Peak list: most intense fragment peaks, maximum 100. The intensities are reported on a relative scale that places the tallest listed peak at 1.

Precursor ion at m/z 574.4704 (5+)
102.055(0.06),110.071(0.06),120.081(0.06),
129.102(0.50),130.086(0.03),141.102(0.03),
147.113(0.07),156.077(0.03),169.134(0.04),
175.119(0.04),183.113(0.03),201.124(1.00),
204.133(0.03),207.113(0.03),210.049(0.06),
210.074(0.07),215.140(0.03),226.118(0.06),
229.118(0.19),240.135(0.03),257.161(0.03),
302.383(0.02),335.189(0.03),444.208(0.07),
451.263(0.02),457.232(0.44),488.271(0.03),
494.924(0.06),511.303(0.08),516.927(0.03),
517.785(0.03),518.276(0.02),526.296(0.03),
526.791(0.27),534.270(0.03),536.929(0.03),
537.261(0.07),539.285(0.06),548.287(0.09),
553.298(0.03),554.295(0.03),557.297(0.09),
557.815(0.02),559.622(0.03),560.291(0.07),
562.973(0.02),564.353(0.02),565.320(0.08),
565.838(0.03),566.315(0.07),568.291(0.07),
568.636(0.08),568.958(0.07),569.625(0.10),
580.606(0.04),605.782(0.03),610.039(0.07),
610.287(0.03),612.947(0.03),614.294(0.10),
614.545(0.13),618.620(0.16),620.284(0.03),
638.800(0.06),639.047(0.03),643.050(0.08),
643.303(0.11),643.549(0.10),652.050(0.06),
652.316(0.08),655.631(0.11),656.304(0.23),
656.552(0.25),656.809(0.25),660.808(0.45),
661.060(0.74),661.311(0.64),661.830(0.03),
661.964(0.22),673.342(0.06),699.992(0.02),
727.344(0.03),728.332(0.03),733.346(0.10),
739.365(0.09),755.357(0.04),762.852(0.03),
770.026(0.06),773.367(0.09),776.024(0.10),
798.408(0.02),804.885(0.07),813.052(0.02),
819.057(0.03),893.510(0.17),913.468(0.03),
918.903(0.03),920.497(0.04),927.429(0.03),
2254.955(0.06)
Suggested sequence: DLADKETLENMMQRHEEEAHEKGK - 90%
Mods: none
Formula: C117H190N36O44S2
Calculated monoisotopic mass: 2867.3178 Da
Precursor error: -0.8 ppm
Bonds covered: 11 of 23
Protein match: Citron Rho-interacting kinase (CIT, O14578)
Protein positions: 735-758
Taxon: Homo sapiens
Measured neutral mass: 2867.316 Da
Ion assignments:
* 147.11 = y1
* 204.13 = y2
* 335.19 = y6 2+
* 798.41 = y7
* 739.37 = y12 2+
* 804.89 = y13 2+
* 536.93 = y13 3+
* 580.61 = y14 3+
* 927.43 = y15 2+
* 618.62 = y15 3+
* 776.02 = y19 3+
* 229.12 = b2
* 773.37 = b7
* 129.10 = y1-H2O
* 130.09 = y1-NH3
* 918.90 = y15-NH3 2+
* 755.36 = b7-H2O
* 201.12 = a2
* 444.21 = int(ADKE)
* 102.06 = Imm-E
* 110.07 = Imm-H

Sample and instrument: Origin (species): Homo sapiens. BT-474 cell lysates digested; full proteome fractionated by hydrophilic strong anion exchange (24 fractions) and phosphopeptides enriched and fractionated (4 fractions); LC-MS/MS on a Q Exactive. Recorded for this sample: material: cultured breast cancer cells. enzyme=trypsin. The fragments were produced by HCD.